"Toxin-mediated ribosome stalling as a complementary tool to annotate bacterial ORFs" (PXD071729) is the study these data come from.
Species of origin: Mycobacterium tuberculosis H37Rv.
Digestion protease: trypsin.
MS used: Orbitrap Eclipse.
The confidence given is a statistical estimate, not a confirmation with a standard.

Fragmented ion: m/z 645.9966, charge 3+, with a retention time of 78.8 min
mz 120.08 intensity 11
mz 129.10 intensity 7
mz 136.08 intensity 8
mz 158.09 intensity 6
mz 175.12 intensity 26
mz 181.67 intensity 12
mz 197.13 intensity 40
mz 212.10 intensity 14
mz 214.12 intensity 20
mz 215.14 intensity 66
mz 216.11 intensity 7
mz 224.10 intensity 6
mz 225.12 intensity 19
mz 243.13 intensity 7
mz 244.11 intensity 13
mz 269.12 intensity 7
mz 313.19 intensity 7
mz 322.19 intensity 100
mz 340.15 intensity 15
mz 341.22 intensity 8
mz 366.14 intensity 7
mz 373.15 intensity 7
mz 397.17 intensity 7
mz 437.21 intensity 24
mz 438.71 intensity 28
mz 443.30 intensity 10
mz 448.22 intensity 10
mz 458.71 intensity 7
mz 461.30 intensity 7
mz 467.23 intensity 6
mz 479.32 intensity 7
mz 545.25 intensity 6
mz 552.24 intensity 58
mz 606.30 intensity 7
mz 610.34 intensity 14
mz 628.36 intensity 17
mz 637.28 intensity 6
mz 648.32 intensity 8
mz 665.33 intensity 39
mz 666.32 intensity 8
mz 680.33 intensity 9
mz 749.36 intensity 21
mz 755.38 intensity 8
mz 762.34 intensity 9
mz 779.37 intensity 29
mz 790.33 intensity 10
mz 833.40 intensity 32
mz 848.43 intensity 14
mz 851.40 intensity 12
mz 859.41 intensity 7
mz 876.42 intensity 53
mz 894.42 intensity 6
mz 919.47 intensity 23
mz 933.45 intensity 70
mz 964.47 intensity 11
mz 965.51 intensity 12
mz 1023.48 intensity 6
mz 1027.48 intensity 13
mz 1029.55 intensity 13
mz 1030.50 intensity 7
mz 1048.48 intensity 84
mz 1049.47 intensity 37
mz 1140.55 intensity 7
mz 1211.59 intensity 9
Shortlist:
1) VNVNGGAIALGHPVGC[Carbamidomethyl]TGSR (0.90)
Mods: carbamidomethylation on C16
Chemical formula: C80H134N28O26S
Monoisotopic mass: 1934.9745 Da
Cleavages seen: 9 of 19
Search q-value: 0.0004
Species: Mycobacterium tuberculosis
Stretches of unproven order: V1-N2, G5-I8, G11-H12, P13-V14, G15-S19
Peaks accounted for: y1 at 175.12, y6 at 637.28, y8 at 833.40, y10 at 1027.48, y11 at 1140.55, y12 at 1211.59, y12^2+ at 606.30, y16^2+ at 755.38, b2 at 214.12, b3 at 313.19, y1-NH3 at 158.09, b5-NH3 at 467.23
Looks chimeric with: ELDGPNIDDFR (2+, m/z 645.80): b2 at 243.13, y2 at 322.19, y3 at 437.21, y4 at 552.24, y5 at 665.33, y6 at 779.37, y7 at 876.42, y8 at 933.45